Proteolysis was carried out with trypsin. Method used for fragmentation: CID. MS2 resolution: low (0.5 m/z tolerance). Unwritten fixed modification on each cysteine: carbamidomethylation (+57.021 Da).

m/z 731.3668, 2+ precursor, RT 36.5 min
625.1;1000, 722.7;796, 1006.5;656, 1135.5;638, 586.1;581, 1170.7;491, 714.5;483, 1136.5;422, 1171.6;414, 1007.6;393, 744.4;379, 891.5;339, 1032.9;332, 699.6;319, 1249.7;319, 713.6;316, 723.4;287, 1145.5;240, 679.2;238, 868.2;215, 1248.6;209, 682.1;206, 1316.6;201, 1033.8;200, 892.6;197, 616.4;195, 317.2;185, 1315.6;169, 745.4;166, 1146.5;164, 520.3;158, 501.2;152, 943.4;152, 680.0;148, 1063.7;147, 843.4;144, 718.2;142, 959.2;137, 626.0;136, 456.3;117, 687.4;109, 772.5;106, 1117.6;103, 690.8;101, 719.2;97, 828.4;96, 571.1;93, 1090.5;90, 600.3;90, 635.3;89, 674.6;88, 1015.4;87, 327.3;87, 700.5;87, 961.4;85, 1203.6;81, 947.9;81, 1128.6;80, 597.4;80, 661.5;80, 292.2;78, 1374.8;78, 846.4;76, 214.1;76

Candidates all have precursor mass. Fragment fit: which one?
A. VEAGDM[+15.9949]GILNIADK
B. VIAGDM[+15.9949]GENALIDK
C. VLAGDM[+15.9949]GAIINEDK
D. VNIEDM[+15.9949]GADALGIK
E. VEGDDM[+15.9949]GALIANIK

VNIEDM[+15.9949]GADALGIK, option D. Compare the matched b and y ions: 3 for A, 6 for B, 6 for C, 21 for D and 2 for E.

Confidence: 0.99
Interpreted peaks: 214.1 b(2), 317.2 y(3), 327.3 b(3), 456.3 b(4), 501.2 y(5), 616.4 y(6), 625.1 y(12)^2, 682.1 y(13)^2, 687.4 y(7), 722.7 p-H2O^2, 744.4 y(8), 745.4 y(8) isotope, 828.4 b(8)-H2O, 846.4 b(8), 891.5 y(9), 892.6 y(9) isotope, 943.4 b(9)-H2O, 961.4 b(9), 1006.5 y(10), 1007.6 y(10) isotope, 1015.4 b(10)-NH3, 1117.6 y(11)-H2O or a(11), 1128.6 b(11)-NH3, 1135.5 y(11), 1136.5 y(11) isotope, 1145.5 b(11), 1146.5 b(11) isotope, 1248.6 y(12), 1315.6 b(13)